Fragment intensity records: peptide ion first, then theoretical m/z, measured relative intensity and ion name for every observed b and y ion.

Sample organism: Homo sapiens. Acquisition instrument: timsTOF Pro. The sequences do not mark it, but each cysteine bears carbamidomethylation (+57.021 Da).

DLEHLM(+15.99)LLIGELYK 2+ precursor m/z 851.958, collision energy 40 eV
229.118 ... 347 b2
310.176 ... 594 y2
358.161 ... 276 b3
423.260 ... 235 y3
495.220 ... 464 b4
552.303 ... 400 y4
608.304 ... 999 b5
609.324 ... 876 y5
722.408 ... 558 y6
755.339 ... 359 b6
835.492 ... 270 y7
868.423 ... 576 b7
948.576 ... 306 y8
981.507 ... 288 b8
1094.591 ... 359 b9
1095.612 ... 135 y9
1208.696 ... 359 y10
1280.656 ... 71 b11
1393.740 ... 129 b12
1556.803 ... 229 b13

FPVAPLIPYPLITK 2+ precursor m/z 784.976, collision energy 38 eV
245.128 ... 492 b2
248.160 ... 210 y2
344.197 ... 419 b3
361.245 ... 458 y3
415.234 ... 999 b4
474.329 ... 205 y4
512.287 ... 414 b5
571.381 ... 463 y5
625.371 ... 258 b6
734.445 ... 244 y6
738.455 ... 429 b7
831.497 ... 575 y7
944.582 ... 200 y8
998.571 ... 302 b9
1057.666 ... 273 y9
1154.718 ... 390 y10
1208.708 ... 214 b11
1225.755 ... 112 y11
1324.824 ... 132 y12

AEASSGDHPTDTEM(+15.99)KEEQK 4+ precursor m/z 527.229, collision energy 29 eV
201.087 ... 211 b2
272.124 ... 271 b3
275.171 ... 426 y2
331.179 ... 246 y5^2+
359.156 ... 186 b4
404.214 ... 492 y3
404.697 ... 577 y6^2+
469.218 ... 236 y7^2+
519.742 ... 440 y8^2+
533.257 ... 999 y4
534.715 ... 172 b11^2+
577.256 ... 141 y9^2+
585.239 ... 123 b12^2+
627.780 ... 232 y10^2+
649.760 ... 190 b13^2+
661.352 ... 900 y5
676.306 ... 770 y11^2+
723.278 ... 204 b14^2+
744.835 ... 482 y12^2+
755.295 ... 158 b8
787.325 ... 281 b15^2+
802.349 ... 257 y13^2+
808.387 ... 559 y6
830.860 ... 517 y14^2+
852.348 ... 91 b9
874.376 ... 545 y15^2+
916.368 ... 106 b17^2+
917.892 ... 626 y16^2+
937.430 ... 88 y7
953.396 ... 200 b10
953.410 ... 278 y17^2+
980.397 ... 172 b18^2+
1038.477 ... 285 y8
1153.504 ... 281 y9
1254.552 ... 186 y10
1351.605 ... 176 y11